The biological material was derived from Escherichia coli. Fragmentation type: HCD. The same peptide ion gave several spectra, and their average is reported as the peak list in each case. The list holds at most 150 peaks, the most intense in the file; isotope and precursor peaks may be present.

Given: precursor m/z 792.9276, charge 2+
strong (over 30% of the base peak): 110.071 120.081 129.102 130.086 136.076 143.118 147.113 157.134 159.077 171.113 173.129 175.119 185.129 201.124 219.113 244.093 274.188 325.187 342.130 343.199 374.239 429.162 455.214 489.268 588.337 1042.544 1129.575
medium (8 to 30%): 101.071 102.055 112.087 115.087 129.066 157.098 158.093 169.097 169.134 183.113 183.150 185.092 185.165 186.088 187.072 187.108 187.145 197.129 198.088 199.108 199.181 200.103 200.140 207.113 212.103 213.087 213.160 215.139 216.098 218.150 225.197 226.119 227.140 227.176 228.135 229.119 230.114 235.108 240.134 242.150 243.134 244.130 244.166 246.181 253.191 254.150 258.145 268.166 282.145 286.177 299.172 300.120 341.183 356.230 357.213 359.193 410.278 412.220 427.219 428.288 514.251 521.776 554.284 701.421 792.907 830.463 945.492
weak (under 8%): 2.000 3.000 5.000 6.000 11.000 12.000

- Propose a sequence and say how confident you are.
  #1 ALTGLSPDEIVN(deam)QVK (confidence 0.99)

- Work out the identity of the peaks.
  101.071	imm. Q
102.055	imm. E
129.102	y1-H2O
130.086	y1-NH3
147.113	y1
157.134	a2
185.129	b2
240.134	int(GLS-H2O)
246.181	y2
258.145	int(GLS)
268.166	b3-H2O
286.177	b3
300.120	int(SPD)
325.187	b4-H2O
342.130	int(PDE)
343.199	b4
356.230	y3-H2O
357.213	y3-NH3
359.193	int(TGLS)
374.239	y3
429.162	int(SPDE)
455.214	int(PDEI)
489.268	y4
521.776	y9²⁺
554.284	int(PDEIV)
588.337	y5
701.421	y6
830.463	y7
945.492	y8
1042.544	y9
1129.575	y10

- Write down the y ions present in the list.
  y1, y2, y3, y4, y5, y6, y7, y8, y9 and y10.

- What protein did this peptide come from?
  NADH-quinone oxidoreductase subunit F (nuoF, P31979), residues 41 to 55.